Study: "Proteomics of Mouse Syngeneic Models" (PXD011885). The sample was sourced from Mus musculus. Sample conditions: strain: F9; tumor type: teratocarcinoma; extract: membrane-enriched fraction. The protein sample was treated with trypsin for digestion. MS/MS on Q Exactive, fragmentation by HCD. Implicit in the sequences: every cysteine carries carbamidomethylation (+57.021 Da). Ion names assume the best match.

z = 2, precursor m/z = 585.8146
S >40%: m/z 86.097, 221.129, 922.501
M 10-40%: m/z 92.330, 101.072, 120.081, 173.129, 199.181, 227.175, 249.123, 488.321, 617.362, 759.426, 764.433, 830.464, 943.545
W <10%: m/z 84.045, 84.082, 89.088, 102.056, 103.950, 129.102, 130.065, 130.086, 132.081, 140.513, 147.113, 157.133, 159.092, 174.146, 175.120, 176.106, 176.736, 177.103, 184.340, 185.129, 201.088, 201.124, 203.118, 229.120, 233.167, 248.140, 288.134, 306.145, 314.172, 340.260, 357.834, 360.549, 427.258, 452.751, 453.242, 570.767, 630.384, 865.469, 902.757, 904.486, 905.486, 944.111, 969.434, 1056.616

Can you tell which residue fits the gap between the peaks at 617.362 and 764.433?
The gap is 147.071, which matches phenylalanine (F), residue mass 147.068.

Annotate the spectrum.
m/z 221.129: a2
m/z 86.097: L/I immonium
m/z 922.501: y8
m/z 173.129: int SL-CO
m/z 120.081: F immonium
m/z 199.181: int LL-CO
m/z 227.175: int LL
m/z 249.123: b2
m/z 764.433: y6
m/z 617.362: y5
m/z 488.321: y4
m/z 175.120: y1
m/z 201.124: int SL
m/z 865.469: y7
m/z 84.045: E-H2O immonium
m/z 306.145: b3
m/z 904.486: y8-H2O
m/z 288.134: b3-H2O
m/z 453.242: y8-NH3++
m/z 102.056: E immonium
m/z 452.751: y8-H2O++

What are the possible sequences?
- TFGTFESLLR, 99%

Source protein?
Cytoskeleton-associated protein 4 (Ckap4, Q8BMK4), residues 147 to 156.

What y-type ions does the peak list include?
y1, y4, y5, y6, y7 and y8.

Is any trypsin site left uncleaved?
No missed cleavages.